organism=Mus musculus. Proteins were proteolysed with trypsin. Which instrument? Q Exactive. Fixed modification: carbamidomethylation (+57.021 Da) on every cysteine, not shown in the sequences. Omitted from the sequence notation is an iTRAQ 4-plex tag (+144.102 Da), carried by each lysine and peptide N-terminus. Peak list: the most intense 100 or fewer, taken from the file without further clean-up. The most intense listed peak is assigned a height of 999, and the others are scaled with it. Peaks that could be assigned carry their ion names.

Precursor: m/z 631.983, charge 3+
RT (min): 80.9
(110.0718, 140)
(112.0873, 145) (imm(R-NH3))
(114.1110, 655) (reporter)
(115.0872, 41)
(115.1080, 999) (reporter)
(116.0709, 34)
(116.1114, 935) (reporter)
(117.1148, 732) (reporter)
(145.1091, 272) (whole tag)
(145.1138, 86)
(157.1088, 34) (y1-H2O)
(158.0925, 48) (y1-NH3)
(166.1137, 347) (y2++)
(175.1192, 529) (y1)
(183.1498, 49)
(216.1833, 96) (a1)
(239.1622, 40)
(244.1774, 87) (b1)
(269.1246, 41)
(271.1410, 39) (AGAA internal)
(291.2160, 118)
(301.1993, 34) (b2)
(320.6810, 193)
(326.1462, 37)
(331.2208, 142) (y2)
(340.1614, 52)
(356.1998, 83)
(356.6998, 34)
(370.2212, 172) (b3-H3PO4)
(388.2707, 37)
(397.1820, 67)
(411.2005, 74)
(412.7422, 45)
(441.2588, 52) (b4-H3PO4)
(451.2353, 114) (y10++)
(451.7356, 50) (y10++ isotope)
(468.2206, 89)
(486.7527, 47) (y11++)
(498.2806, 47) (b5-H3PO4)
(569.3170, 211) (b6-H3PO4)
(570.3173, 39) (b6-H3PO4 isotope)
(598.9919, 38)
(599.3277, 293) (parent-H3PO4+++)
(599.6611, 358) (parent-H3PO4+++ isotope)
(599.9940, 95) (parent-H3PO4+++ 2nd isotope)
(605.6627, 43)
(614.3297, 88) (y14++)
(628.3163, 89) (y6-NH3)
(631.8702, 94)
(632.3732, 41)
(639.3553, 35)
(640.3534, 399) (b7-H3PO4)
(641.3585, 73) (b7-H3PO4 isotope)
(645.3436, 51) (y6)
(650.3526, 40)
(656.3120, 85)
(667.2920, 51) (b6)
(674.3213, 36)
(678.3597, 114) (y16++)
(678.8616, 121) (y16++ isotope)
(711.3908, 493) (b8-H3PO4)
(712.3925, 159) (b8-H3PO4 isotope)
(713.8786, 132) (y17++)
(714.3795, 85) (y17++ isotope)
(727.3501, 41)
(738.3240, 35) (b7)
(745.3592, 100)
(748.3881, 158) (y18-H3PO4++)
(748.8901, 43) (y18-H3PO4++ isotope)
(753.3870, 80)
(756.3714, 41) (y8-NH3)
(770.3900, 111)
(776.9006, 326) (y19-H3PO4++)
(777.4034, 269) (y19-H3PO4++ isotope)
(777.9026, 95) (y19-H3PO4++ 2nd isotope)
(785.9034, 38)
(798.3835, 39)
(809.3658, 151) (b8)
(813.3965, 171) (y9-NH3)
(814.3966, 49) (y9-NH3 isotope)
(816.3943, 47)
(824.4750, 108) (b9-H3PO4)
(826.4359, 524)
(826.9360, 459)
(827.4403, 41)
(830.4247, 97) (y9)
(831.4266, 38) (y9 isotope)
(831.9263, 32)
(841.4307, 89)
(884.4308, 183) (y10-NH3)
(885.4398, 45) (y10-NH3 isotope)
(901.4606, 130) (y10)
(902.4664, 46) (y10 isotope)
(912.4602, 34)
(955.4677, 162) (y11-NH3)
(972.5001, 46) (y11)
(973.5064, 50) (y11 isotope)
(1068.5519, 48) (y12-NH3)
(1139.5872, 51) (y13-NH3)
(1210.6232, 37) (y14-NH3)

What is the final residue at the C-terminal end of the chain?
The residue is arginine (R).

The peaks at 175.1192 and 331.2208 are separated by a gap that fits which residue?
Spacing 156.1016 -> arginine (R), residue mass 156.1011.

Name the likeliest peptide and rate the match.
VGS[Phospho]AGAAALAAGGAGGAERR
P(correct): 99%

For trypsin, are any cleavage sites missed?
Uncut after R19; total 1.